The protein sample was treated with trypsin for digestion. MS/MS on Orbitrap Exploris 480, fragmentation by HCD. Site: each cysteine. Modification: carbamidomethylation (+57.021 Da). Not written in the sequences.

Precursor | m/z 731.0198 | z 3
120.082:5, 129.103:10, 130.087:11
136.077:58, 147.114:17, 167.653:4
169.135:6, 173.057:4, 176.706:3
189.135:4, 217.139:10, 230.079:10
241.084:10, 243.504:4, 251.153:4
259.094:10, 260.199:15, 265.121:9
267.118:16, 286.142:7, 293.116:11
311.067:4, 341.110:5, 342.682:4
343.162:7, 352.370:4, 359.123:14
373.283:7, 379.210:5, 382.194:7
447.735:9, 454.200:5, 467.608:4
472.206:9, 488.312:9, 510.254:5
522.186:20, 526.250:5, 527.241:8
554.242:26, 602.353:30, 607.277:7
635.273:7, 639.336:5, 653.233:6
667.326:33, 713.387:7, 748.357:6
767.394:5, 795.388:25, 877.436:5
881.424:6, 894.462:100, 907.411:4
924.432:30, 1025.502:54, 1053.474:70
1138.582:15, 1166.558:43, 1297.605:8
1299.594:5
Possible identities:
#1 GDLMHIQEELMYENDLLK (0.99)
Modified residues: none; Molecular formula: C95H151N23O32S2; Precursor mass error: +1.8 ppm; Backbone bonds with an ion: 14 of 17; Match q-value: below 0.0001; Measured neutral mass: 2190.038 Da
Fragment annotation: y1-H2O (129.10) | y1-NH3 (130.09) | immonium Y (136.08) | y1 (147.11) | b2 (173.06) | internal ND (230.08) | internal EE-H2O (241.08) | internal HI (251.15) | internal EE (259.09) | y2 (260.20) | internal YE-CO (265.12) | b3 (286.14) | internal YE (293.12) | internal END-H2O (341.11) | internal NDL (343.16) | internal END (359.12) | y3 (373.28) | internal HIQ (379.21) | internal LMH (382.19) | y7++ (447.74) | internal ENDL (472.21) | y4 (488.31) | internal MHIQ (510.25) | internal YEND (522.19) | a5 (526.25) | b9++ (527.24) | b5 (554.24) | y5 (602.35) | a6 (639.34) | b6 (667.33) | y6-H2O (713.39) | a7 (767.39) | b7 (795.39) | y7-NH3 (877.44) | y7 (894.46) | b8-NH3 (907.41) | b8 (924.43) | y8 (1025.50) | b9 (1053.47) | y9 (1138.58) | b10 (1166.56) | b11 (1297.61)